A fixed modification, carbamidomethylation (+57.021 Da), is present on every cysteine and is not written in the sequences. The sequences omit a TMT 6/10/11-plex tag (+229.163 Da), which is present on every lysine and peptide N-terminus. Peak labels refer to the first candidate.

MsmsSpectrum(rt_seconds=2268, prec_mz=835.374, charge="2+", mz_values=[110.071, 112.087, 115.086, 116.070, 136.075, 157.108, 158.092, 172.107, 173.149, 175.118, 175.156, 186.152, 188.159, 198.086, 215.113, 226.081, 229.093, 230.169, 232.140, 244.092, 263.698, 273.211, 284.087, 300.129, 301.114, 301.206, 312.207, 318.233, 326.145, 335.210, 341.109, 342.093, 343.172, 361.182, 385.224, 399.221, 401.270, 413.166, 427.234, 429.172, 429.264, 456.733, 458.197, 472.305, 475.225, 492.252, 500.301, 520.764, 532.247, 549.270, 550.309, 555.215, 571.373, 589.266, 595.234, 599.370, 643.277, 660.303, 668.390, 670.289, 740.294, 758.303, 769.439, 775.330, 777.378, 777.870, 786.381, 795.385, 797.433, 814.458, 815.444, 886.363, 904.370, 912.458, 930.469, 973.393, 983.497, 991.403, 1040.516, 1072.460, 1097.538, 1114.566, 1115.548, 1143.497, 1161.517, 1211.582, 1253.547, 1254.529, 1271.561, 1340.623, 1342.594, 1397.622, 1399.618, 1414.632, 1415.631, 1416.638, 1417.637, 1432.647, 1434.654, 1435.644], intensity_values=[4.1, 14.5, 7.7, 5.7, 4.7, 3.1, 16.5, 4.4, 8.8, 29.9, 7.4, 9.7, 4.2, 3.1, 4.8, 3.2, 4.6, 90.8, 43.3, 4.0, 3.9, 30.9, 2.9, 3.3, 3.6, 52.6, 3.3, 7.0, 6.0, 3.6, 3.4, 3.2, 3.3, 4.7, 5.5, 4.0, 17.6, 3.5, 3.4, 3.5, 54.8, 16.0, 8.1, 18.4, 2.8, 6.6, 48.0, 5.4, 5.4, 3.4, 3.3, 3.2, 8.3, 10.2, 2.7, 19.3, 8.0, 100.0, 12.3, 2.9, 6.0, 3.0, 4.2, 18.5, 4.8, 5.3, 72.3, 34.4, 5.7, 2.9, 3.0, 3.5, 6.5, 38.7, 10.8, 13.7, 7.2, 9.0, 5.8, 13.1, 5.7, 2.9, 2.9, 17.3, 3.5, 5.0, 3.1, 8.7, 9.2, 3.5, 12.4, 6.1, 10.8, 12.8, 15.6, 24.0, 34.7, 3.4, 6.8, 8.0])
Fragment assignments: 660.303 = y7 | 230.169 = cleaved tag | 786.381 = parent-H3PO4²⁺ | 429.264 = b2 | 301.206 = b1 | 500.301 = b3 | 232.140 = y2 | 912.458 = b7-H3PO4 | 273.211 = a1 | 175.118 = y1 | 599.370 = b4 | 775.330 = y8 | 472.305 = a3 | 401.270 = a2 | 1143.497 = y12-H3PO4 | 158.092 = y1-NH3 | 112.087 = imm(R-NH3) | 973.393 = y10-H3PO4 | 1072.460 = y11-H3PO4 | 668.390 = b5-H3PO4 | 589.266 = y6 | 1271.561 = y13-H3PO4 | 571.373 = a4 | 458.197 = y4-NH3 | 643.277 = y7-NH3 | 983.497 = b8-H3PO4 | 904.370 = y9 | 1040.516 = b9-H3PO4 | 1097.538 = b10-H3PO4 | 797.433 = b6-H3PO4 | 532.247 = y5 | 1211.582 = b11-H3PO4 | 215.113 = y2-NH3 | 361.182 = y3 | 229.093 = int. GGN | 244.092 = int. NE | 301.114 = int. GNE | 886.363 = y9-H2O | 1340.623 = b12-H3PO4 | 343.172 = y3-H2O | 300.129 = int. AGGN | 226.081 = int. NE-H2O | 157.108 = y1-H2O | 758.303 = y8-NH3 | 475.225 = y4
Call: AQAVS(ph)EDAGGNEGR (confidence 0.99)
Modifications: phosphorylation on S5; Calculated monoisotopic mass: 1668.7307 Da; Intensity explained: 69%; Bonds covered: 13 of 13; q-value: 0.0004; Protein: Eukaryotic translation initiation factor 3 subunit B (EIF3B, P55884); Order taken from the database: none

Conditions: Sample from Homo sapiens. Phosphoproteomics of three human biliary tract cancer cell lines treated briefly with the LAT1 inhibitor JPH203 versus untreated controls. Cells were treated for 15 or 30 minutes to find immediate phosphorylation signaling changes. Sample conditions: material: biliary tract cancer cells; strain: KKU-100; time: 15 min; extract: Fe(III)-IMAC phosphopeptide enrichment. Digestion protease: trypsin. Spectrometer: Q Exactive.